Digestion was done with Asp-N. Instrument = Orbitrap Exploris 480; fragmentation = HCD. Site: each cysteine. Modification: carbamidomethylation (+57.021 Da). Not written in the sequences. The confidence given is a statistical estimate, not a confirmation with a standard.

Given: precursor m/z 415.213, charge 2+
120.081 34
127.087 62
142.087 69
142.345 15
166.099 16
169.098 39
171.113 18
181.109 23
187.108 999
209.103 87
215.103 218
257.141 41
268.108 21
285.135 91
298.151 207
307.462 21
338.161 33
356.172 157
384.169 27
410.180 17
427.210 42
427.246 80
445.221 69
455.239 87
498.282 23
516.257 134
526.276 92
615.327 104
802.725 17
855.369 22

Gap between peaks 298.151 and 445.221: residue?
The separation is 147.070, consistent with phenylalanine (F) at residue mass 147.068.

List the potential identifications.
DVVAFHAA, probability 99%

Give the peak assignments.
{"120.08": "Imm-F", "171.11": "int. VA", "181.11": "int. HA-CO", "187.11": "a2", "209.10": "int. HA", "215.10": "b2", "257.14": "int. FH-CO", "285.14": "int. FH", "298.15": "y3", "356.17": "int. AFH", "427.21": "y4-H2O", "445.22": "y4", "455.24": "int. VAFH", "516.26": "y5", "615.33": "y6"}

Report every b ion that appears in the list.
b2.

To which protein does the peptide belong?
Uncharacterized protein LOC113496134 (LOC113496134, A0A7E5VRY9), residues 624 to 631.

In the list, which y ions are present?
y3, y4, y5 and y6.

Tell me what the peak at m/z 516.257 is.
The peak at m/z 516.257 is y5: the last 5 residues (AFHAA), charge 1+.